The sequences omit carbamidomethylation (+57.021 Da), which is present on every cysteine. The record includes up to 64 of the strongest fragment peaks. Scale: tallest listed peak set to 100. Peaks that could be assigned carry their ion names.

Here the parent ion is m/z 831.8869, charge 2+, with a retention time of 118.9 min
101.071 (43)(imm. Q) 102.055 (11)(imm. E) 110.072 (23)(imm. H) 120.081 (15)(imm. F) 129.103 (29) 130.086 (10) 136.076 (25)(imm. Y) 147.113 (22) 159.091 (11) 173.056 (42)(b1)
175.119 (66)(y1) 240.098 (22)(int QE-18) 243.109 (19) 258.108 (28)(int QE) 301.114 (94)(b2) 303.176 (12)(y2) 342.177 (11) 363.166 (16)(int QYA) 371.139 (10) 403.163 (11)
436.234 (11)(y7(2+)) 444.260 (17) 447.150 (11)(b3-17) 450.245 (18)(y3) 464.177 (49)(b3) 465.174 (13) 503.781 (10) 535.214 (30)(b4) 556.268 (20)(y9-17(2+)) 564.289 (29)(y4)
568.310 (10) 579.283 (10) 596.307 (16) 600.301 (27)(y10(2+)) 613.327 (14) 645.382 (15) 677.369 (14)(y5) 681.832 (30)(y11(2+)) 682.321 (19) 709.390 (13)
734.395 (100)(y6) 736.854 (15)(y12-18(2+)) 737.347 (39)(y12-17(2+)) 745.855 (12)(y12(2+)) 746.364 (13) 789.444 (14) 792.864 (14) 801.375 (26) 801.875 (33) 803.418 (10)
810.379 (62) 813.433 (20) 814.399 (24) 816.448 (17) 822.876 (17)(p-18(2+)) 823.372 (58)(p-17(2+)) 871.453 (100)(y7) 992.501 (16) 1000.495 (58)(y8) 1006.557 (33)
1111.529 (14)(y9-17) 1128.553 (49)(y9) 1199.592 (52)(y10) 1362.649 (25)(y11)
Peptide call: [+43.0058]-EQYAQEHGLNFQR
Match confidence: almost certain
Modifications: carbamylation on the N-terminus; Monoisotopic mass: 1661.7546 Da; Precursor error: +2.8 ppm; Matched intensity: 68%; Measured neutral mass: 1661.759 Da

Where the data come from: Species sampled: Homo sapiens. Recorded for this sample: material: cell line; strain: KURAMOCHI. Proteins were cut into peptides with trypsin. The method of fragmentation was HCD.